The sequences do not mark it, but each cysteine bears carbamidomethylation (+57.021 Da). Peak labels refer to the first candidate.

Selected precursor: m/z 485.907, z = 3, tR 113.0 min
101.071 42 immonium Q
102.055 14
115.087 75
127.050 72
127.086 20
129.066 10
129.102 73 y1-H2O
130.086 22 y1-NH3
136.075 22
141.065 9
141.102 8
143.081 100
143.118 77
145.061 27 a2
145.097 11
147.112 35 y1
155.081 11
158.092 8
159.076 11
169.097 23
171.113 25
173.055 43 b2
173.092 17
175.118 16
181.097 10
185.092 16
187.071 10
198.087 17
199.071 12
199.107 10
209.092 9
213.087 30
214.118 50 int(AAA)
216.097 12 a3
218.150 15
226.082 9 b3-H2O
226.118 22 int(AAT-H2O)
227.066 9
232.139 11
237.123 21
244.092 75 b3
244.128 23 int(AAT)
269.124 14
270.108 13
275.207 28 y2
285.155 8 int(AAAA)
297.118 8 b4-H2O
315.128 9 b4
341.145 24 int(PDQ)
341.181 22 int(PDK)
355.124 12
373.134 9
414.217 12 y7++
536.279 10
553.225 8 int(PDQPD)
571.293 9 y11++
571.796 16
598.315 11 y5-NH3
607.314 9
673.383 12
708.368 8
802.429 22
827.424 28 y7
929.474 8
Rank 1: GDAAAAATPDQPDKK (confidence 90%)
Formula: C60H98N18O24; Calculated mass: 1454.7001 Da; Intensity explained: 42%; Precursor neutral mass: 1454.699 Da; Stretches of unproven order: G1-D2, A5-T8, P9-D13

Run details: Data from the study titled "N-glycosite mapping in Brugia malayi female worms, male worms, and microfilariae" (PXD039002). Origin (species): Brugia malayi. The study maps N-linked glycosylation sites across the proteome of the filarial parasite Brugia malayi at three host stages: adult female worms, adult male worms and microfilariae. Tryptic peptides were deglycosylated with PNGase F in 18O water, either without enrichment (total) or after Fbs1-GYR enrichment of N-glycopeptides. Each stage sample was a pooled lysate analysed in technical triplicate. The sample: material: whole worms; time: adult male; treatment: PNGase F deglycosylation in 18O water; extract: total tryptic peptides (no enrichment). Cleaved with trypsin. The data come from Q Exactive.